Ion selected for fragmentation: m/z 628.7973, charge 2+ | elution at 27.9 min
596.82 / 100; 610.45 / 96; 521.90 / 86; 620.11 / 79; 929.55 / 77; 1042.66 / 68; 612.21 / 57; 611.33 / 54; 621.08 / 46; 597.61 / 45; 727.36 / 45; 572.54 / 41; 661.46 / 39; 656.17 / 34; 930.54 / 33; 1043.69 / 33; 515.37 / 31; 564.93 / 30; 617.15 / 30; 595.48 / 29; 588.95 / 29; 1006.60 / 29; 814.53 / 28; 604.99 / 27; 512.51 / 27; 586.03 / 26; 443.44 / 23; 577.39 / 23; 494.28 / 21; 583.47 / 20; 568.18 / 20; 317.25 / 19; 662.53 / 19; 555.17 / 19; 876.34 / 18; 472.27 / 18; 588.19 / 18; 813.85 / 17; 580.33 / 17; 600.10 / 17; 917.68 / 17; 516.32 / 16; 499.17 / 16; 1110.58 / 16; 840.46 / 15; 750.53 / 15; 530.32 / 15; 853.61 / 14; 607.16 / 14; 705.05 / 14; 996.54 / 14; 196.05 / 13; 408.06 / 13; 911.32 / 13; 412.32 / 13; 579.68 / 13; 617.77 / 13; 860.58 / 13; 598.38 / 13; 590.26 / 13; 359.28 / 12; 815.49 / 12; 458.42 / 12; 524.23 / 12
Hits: {"ITIDSATM[Oxidation]M[Oxidation]NK": "firm"}
Modified residues: oxidation on M8 and oxidation on M9
Intensity explained: 38%
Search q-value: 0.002
Measured neutral mass: 1255.580 Da
Order taken from the database: none
Identified fragments: y4 555.17, y5 656.17, y6 727.36, y7 814.53, y8 929.55, y9 1042.66, y9(2+) 521.90, y10(2+) 572.54, b4 443.44, b5 530.32, b9 996.54, b10 1110.58, b5-H2O 512.51, b6-H2O 583.47, y7(2+) or y3 408.06, prec-H2O(2+) 620.11, y7 13C 815.49, y8 13C 930.54, y9 13C 1043.69

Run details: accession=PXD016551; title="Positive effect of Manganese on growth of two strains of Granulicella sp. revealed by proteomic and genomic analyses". Sampled organism(s): Granulicella sp. Proteolytic enzyme: trypsin. Fragmentation was carried out by CID, with LTQ Orbitrap Velos as the instrument. Low-resolution MS/MS; allow 0.5 m/z on fragment masses.